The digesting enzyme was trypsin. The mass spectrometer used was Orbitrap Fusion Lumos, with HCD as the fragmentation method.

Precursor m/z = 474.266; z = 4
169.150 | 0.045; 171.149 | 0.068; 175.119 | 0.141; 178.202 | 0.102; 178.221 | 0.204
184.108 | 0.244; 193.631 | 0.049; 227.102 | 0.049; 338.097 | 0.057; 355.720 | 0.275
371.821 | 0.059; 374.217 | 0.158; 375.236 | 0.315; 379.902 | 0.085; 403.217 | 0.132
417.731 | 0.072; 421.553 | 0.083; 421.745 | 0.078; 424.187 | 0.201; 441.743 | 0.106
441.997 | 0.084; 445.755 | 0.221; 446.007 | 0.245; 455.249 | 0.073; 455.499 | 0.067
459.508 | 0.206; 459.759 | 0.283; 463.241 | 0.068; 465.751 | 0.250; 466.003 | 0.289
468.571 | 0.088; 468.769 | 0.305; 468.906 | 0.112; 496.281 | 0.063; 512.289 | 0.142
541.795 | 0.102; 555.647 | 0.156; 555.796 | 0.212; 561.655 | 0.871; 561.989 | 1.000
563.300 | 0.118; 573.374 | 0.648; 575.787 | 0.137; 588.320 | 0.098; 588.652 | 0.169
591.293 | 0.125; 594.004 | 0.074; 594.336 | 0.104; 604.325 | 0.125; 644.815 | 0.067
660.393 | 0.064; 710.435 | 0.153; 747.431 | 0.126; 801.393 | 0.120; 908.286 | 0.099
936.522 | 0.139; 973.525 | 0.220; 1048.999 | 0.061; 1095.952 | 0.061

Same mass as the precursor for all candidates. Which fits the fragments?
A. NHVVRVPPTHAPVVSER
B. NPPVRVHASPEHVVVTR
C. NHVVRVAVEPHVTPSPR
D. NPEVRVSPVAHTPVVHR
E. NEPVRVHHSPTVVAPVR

B fits best.

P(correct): 0.99
Peak assignments: y15+++ M+1 (561.989); y15+++ (561.655); y5 (573.374); y3 (375.236); y8++ (468.769); y8-H2O++ (459.759); y6++ (355.720); y16++++ M+1 (446.007); a2 (184.108); y16++++ (445.755); y6 (710.435); y9++ (512.289); y1 (175.119); y8 (936.522); y16+++ M+1 (594.336); y16+++ (594.004); int. PVRVHA (660.393); y13+++ (496.281)